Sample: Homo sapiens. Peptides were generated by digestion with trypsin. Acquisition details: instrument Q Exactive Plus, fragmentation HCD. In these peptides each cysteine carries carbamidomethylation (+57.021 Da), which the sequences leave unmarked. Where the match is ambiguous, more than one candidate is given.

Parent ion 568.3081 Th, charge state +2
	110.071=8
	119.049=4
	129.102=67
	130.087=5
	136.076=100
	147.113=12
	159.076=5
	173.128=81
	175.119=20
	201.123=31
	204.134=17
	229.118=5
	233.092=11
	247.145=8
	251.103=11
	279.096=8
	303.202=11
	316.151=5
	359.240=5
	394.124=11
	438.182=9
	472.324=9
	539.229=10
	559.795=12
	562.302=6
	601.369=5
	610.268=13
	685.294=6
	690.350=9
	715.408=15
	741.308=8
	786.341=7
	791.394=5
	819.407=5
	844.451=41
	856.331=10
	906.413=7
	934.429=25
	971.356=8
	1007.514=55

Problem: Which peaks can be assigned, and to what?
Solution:
m/z 175.119: y1
m/z 359.240: y3
m/z 715.408: y6
m/z 844.451: y7
m/z 1007.514: y8
m/z 559.795: parent-NH3++
m/z 136.076: imm Y

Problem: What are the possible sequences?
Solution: KYEQEVALR
Posterior probability: 99%
Probable second peptide in the scan: YDDMATCMK (2+), giving y1 147.113, b2 279.096, b3 394.124, y3 438.182, y4 539.229, y5 610.268, y6 741.308, y7 856.331, y8 971.356